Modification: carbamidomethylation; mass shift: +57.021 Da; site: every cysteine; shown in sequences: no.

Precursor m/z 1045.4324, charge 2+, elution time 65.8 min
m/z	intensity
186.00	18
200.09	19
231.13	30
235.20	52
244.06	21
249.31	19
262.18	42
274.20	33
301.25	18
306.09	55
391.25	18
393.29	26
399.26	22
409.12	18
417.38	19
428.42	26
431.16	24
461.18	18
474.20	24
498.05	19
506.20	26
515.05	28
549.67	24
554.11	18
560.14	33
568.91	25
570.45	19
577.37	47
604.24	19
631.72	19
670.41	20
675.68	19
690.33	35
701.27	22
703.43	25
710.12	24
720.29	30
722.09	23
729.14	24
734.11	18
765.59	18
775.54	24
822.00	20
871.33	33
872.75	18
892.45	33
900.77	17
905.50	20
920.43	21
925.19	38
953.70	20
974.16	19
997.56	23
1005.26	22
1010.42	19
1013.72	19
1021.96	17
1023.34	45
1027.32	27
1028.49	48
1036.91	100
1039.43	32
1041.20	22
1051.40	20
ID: KDEMDDDAMFTTLGEEDK
Chance of being right: 0.99
Other contenders: none close
Modified residues: none; Elemental formula: C85H132N20O37S2; Error: -0.1 ppm; Taxon: Mus musculus; Neutral mass: 2088.850 Da
Ions assigned:
b2: 244.06
y2: 262.18
y3: 391.25
y5: 577.37
y6: 690.33
y8: 892.45
b8: 920.43
prec-18^2: 1036.91
y9: 1039.43
b9: 1051.40

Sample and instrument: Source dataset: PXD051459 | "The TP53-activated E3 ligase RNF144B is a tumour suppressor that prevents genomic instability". Sample source (organism): Mus musculus. Sample details: material: oncogene-expressing (E1A, HRas G12V) mouse embryonic fibroblasts; genotype: control shRNA (Renilla); medium: DMEM with 10% FBS. Proteolytic enzyme: trypsin. Acquisition details: instrument Orbitrap Eclipse, fragmentation HCD. Fragment m/z values are accurate only to about 0.5.